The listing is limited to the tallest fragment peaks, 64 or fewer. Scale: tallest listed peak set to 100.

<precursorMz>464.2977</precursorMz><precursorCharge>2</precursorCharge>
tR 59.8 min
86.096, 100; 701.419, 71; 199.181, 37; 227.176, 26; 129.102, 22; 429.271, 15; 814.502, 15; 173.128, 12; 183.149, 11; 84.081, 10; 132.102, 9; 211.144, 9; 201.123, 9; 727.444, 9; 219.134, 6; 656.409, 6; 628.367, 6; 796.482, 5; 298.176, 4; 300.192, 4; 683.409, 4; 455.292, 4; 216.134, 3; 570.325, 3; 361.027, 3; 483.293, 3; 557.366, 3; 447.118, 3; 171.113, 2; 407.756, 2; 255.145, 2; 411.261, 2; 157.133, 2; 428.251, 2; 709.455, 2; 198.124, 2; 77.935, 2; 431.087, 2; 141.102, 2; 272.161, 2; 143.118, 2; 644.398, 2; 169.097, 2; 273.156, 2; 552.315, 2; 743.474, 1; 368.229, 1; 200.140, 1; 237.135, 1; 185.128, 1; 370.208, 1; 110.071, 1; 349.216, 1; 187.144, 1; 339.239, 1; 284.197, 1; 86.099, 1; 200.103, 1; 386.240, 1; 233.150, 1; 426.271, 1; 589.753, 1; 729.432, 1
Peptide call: ILGSKPLSI
Assignment confidence: 0.99
Mods: none
Chemical formula: C43H78N10O12
Precursor error: +0.8 ppm
Bond coverage: 7 of 8
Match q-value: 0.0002
Protein match: Polyadenylate-binding protein 4-like (PABPC4L, P0CB38)
Location: 356-364
Measured neutral mass: 926.581 Da
Residues the ladder does not order: P6-L7
Explained peaks: Imm-L/I = 86.096, y7 = 701.419, a2 = 199.181, b2 = 227.176, y4 = 429.271, y8 = 814.502, int(PL-28) = 183.149, Imm-K-17 = 84.081, y1 = 132.102, int(PL) = 211.144, y2-18 = 201.123, y2 = 219.134, int(PLS) = 298.176, y7-18 = 683.409, precursor-18^2 = 455.292, int(SK) = 216.134, y5 = 557.366, int(LG) = 171.113, y8^2 = 407.756, int(GSK-18) = 255.145, y4-18 = 411.261, b7 = 709.455, int(SK-18) = 198.124, int(LG-28) = 143.118, y6 = 644.398, int(GSK) = 273.156, int(GSKP) = 370.208, int(KPL) = 339.239, b3 = 284.197, int(LGSK) = 386.240, int(SKPL) = 426.271

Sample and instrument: Species: Homo sapiens. Sample conditions: run type: fraction series; strain: SK-N-MC expressing HLA-A*02:01; material: cells; health: Ewing sarcoma; treatment: interferon gamma; dose: 100 IU/mL; time: 24 h; extract: HLA class I peptides (bb7.2 immunoprecipitation); fraction: 1. These peptides were analyzed without prior protease digestion. Fragmentation: HCD; instrument: Orbitrap Fusion.